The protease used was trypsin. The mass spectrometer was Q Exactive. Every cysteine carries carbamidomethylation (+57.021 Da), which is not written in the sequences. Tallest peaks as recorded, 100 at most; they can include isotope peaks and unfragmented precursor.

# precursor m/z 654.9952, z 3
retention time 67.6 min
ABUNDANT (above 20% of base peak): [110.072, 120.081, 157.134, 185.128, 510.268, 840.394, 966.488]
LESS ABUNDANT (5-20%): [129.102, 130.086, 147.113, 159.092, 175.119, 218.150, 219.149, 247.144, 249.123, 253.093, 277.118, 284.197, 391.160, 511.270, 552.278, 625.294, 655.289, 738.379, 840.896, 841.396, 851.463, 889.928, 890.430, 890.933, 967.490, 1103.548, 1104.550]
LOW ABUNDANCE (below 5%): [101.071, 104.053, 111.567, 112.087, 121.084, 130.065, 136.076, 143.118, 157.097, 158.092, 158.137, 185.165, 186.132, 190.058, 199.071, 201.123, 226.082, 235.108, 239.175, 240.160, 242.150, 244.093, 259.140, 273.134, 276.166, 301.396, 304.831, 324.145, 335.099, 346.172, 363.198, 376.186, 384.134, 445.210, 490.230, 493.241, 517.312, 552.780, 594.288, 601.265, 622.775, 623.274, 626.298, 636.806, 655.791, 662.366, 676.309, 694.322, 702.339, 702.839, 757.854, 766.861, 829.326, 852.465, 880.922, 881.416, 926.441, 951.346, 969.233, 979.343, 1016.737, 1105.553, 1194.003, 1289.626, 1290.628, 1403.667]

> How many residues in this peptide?
Residue count: 16.

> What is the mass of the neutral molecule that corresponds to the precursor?
First m/z − 1.00728, then × 3: 1961.964 Da.

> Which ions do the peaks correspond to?
y1 175.12
y2 276.17
y3 363.20
y4 510.27
y5 625.29
y6 738.38
y7 851.46
y8 966.49
y9 1103.55
y9^2 552.28
y10 1289.63
y11 1403.67
y11^2 702.34
y12^2 766.86
y13^2 840.39
y14^2 889.93
b2 185.13
b3 284.20
y1-17 158.09
y2-17 259.14
y3-17 346.17
y4-17 493.24
y10-17^2 636.81
y12-18^2 757.85
y14-18^2 880.92
y14-17^2 881.42
a2 157.13
VF-28 internal 219.15
EN-18 internal 226.08
FS internal 235.11
EN internal 244.09
VF internal 247.14
FE-28 internal 249.12
HD internal 253.09
FE internal 277.12
WH internal 324.15
VFE internal 376.19
FEN internal 391.16
VFEN internal 490.23
Imm-H 110.07
Imm-R-17 112.09
Imm-F 120.08
Imm-W 159.09
Imm-F iso1 121.08
a2 iso1 158.14
b2 iso1 186.13
y4 iso1 511.27
y9^2 iso1 552.78
y5 iso1 626.30
y11^2 iso1 702.84
y13^2 iso1 840.90
y13^2 iso2 841.40
y7 iso1 852.47
y14^2 iso1 890.43
y14^2 iso2 890.93
y8 iso1 967.49
y9 iso1 1104.55
y9 iso2 1105.55
y10 iso1 1290.63

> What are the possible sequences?
AIVFENWHDLIDFSTR (confidence 0.99)

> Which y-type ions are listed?
y1, y2, y3, y4, y5, y6, y7, y8, y9, y10, y11, y12, y13 and y14.

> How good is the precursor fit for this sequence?
Calc. m/z 654.9951, error +0.1 ppm.